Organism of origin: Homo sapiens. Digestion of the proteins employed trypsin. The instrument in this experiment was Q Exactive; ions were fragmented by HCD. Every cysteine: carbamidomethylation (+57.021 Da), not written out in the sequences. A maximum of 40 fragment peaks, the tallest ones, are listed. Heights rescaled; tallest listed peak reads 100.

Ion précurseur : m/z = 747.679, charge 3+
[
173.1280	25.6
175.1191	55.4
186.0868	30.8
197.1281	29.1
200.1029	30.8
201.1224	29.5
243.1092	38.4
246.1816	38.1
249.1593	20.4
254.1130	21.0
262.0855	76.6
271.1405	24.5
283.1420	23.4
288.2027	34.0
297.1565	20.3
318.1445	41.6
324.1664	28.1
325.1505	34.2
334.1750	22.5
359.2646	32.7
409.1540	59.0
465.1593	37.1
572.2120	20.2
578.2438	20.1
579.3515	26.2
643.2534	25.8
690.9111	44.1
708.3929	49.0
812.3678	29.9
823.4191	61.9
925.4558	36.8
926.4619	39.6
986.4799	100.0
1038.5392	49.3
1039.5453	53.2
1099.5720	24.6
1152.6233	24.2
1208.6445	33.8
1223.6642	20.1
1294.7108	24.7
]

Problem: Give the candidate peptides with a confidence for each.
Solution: {"TCFYAEQGGQIYDEGYLVK": 0.99}

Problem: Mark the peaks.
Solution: 246.1816 -> y2; 359.2646 -> y3; 579.3515 -> y5; 708.3929 -> y6; 823.4191 -> y7; 986.4799 -> y8; 1099.5720 -> y9; 262.0855 -> b2; 409.1540 -> b3; 572.2120 -> b4; 643.2534 -> b5; 243.1092 -> int QGG; 334.1750 -> int GYL; 465.1593 -> int YDEG

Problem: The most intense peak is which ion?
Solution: The peak at m/z 986.4799 is the ion y8, which here means the last 8 residues (YDEGYLVK), charge 1+.

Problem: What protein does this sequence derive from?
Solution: Alanine--tRNA ligase, cytoplasmic (AARS1, P49588), residues 532 to 550.

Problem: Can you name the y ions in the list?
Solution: y2, y3, y5, y6, y7, y8 and y9.